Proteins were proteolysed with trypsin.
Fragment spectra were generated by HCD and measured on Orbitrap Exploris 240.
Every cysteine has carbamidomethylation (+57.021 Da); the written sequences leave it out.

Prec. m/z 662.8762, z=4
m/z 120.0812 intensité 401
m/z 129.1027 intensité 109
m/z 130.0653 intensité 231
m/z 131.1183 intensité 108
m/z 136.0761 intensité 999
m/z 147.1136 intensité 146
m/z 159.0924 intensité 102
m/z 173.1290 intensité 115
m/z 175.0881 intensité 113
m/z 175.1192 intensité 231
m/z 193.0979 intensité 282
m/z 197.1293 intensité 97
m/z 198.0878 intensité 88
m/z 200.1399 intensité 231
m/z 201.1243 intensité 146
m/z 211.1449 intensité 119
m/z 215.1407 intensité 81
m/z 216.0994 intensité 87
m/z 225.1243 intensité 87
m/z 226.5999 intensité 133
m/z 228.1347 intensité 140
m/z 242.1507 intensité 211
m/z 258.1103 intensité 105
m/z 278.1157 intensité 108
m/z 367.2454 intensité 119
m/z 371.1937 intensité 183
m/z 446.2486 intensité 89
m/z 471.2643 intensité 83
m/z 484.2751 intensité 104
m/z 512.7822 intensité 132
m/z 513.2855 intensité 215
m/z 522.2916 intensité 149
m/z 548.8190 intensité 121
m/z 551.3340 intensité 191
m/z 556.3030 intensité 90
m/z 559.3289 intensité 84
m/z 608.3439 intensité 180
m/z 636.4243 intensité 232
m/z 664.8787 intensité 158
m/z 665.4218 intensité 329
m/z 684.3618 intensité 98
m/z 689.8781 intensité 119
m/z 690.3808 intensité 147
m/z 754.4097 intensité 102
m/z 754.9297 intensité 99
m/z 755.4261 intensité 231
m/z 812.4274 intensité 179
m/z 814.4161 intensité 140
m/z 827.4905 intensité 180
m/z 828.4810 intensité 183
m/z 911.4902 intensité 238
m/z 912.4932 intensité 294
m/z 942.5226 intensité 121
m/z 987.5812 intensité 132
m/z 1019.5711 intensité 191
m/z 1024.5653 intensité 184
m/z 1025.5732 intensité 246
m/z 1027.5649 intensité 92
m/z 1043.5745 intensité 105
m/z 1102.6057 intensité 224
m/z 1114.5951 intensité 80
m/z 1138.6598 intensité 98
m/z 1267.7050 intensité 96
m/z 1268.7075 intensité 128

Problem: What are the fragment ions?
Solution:
175.1192  y_1
556.3030  y_4
684.3618  y_5
812.4274  y_6
911.4902  y_7
1024.5653  y_8
512.7822  y_8 2+
754.4097  y_12 2+
367.2454  b_3
551.3340  b_5
827.4905  b_7
471.2643  b_8 2+
371.1937  LQE internal
484.2751  LQEL internal
136.0761  imm(Y)

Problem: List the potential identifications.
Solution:
1. RPIPSIYNTVLQELIVQQHLMR (prob. 99%)